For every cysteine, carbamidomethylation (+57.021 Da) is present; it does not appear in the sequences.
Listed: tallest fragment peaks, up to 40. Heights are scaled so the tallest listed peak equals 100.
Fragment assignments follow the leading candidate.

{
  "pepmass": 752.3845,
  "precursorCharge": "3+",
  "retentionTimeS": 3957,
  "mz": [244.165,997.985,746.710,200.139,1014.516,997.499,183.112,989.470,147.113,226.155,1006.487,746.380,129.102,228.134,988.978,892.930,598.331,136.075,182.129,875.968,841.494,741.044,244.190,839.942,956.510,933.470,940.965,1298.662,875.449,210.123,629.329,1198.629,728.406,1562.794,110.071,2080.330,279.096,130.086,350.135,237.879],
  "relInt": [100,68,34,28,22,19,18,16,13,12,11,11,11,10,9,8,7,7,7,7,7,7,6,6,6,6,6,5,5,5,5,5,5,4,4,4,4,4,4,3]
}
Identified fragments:
- 110.071: imm H
- 129.102: y1-H2O
- 130.086: y1-NH3
- 136.075: imm Y
- 147.113: y1
- 200.139: a2
- 210.123: b2-H2O
- 226.155: y2-H2O
- 228.134: b2
- 244.165: y2
- 279.096: int YD
- 350.135: int YDA
- 629.329: y5
- 728.406: y6
- 746.380: precursor-H2O^3
- 746.710: precursor-NH3^3
- 839.942: y13^2
- 841.494: y7
- 875.449: y14^2
- 956.510: y8
- 997.499: b16-H2O^2
- 997.985: b16-NH3^2
- 1006.487: b16^2
- 1014.516: y16^2
- 1198.629: y10
Hits:
1) QVYDAHTK[GG]EIDLVNRDPK, confident
Modifications: a diglycine remnant of ubiquitin on K8; Calculated monoisotopic mass: 2254.1342 Da; Matched intensity: 78%; Bond coverage: 10 of 17; Residues whose order the peaks leave open: Q1-V2, Y3-D4, H6-K8, E9-I10, N14-D16

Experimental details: The sample originates from Homo sapiens. The sample: strain: HCT116; material: cells; health: colon carcinoma; treatment: untreated; dose: 0 M; time: 0 min; extract: di-Gly peptide enrichment of TUBE-captured ubiquitylated proteins. The digestion used trypsin. These spectra were measured on Q Exactive.